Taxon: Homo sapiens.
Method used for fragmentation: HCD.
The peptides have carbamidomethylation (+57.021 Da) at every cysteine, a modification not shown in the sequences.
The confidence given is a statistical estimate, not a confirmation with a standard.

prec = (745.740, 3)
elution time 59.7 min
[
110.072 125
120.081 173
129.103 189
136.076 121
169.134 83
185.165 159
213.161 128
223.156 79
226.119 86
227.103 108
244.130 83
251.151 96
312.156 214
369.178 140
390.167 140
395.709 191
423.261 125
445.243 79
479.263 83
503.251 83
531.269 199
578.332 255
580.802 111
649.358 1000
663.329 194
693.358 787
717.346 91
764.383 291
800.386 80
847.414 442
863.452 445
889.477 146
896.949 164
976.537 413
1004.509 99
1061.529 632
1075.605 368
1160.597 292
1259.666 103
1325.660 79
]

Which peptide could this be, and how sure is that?
HIDLVDPVDGVVLVDPEYLK, 0.99

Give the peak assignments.
- y5, 649.36
- b6, 693.36
- b10, 1061.53
- y7, 863.45
- y8, 976.54
- y9, 1075.61
- b11, 1160.60
- y6, 764.38
- b5, 578.33
- int. VDP, 312.16
- b10^2, 531.27
- b7^2, 395.71
- y1-H2O, 129.10
- int. LV-CO, 185.17
- b8, 889.48
- int. PEY, 390.17
- int. PVDG, 369.18
- int. LV, 213.16
- imm. H, 110.07
- y3, 423.26
- imm. Y, 136.08
- b11^2, 580.80
- int. PE, 227.10
- b12, 1259.67
- b9, 1004.51
- b2, 251.15
- int. PEYL, 503.25
- b4, 479.26
- a2, 223.16
- b8^2, 445.24

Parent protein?
Beta-arrestin-1 (ARRB1, P49407), residues 30 to 49.

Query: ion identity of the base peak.
The ion at m/z 649.358 is y5, corresponding to the last 5 residues (PEYLK), charge 1+.

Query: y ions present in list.
y3, y5, y6, y7, y8 and y9.